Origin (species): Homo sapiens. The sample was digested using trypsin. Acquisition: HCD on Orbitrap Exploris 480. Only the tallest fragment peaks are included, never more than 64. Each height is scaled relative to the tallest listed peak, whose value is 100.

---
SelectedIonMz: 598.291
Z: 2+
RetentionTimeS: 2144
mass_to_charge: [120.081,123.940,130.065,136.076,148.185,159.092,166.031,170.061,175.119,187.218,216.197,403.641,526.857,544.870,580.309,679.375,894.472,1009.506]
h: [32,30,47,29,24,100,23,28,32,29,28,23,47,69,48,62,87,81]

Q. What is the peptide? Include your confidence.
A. WDSQVELYR, 99%

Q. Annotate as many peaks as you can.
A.
y1+	175.119
y4+	580.309
y5+	679.375
y7+	894.472
y8+	1009.506
Imm-Y	136.076
Imm-W	159.092

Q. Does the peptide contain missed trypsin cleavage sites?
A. Missed sites: 0.

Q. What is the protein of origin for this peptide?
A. Maltase-glucoamylase (MGAM, O43451), residues 1369 to 1377.

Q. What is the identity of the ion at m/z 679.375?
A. mz=679.375; ion=y5+; description=the last 5 residues (VELYR), charge 1+

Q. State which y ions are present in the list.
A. y1, y4, y5, y7 and y8.